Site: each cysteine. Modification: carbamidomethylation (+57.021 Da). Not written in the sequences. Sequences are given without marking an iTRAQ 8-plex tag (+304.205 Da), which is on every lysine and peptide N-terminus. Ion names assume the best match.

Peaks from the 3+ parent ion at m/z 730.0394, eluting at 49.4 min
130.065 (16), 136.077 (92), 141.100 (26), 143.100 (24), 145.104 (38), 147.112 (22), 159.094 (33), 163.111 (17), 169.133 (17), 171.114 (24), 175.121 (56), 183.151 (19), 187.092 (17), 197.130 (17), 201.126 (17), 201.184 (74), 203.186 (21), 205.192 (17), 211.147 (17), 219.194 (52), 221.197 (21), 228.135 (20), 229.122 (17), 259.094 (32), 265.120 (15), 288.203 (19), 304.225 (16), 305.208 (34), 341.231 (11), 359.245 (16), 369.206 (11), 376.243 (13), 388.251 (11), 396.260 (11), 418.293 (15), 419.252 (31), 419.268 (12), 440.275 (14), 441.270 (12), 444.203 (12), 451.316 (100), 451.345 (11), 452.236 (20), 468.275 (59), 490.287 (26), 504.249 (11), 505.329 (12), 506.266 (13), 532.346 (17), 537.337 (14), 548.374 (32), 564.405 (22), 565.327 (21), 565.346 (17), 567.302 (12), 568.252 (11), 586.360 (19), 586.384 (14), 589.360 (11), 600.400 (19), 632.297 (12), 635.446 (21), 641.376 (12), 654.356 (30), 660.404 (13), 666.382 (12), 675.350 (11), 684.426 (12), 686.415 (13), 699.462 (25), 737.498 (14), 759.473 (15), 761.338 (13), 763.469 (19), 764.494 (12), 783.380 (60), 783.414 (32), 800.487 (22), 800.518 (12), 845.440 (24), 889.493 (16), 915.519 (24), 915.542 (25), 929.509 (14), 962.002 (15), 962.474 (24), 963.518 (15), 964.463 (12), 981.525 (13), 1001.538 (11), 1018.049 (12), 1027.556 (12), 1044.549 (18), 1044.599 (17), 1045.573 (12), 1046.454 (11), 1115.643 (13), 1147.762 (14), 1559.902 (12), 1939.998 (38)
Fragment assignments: 175.121 y1 +R | 359.245 y3 +IA | 586.360 y5 +NL | 699.462 y6 +L | 800.487 y7 +T | 915.519 y8 +D | 1044.549 y9 +E | 468.275 b1 +Y | 654.356 b2 +W | 341.231 y3-H2O | 1027.556 y9-NH3 | 440.275 a1 | 136.077 imm Y | 159.094 imm W
Rank 1: YWEPTYEDTLNLIAR
Conf.: 99%
Molecular formula: C94[13C]7H150N23[15N]O30
Precursor mass error: -8.7 ppm
Share of listed intensity explained: 20%
Bond coverage: 9 of 14
Observed mass: 2187.096 Da
Order taken from the database: E3-Y6, N11-L12, I13-A14

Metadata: Origin (species): Arachis hypogaea. Recorded for this sample: run type: fraction series; material: shell; extract: high-pH reversed-phase peptide fraction; itraq channels: mixed treatment conditions. Protease for the digest: trypsin. For these measurements the instrument was TripleTOF 5600.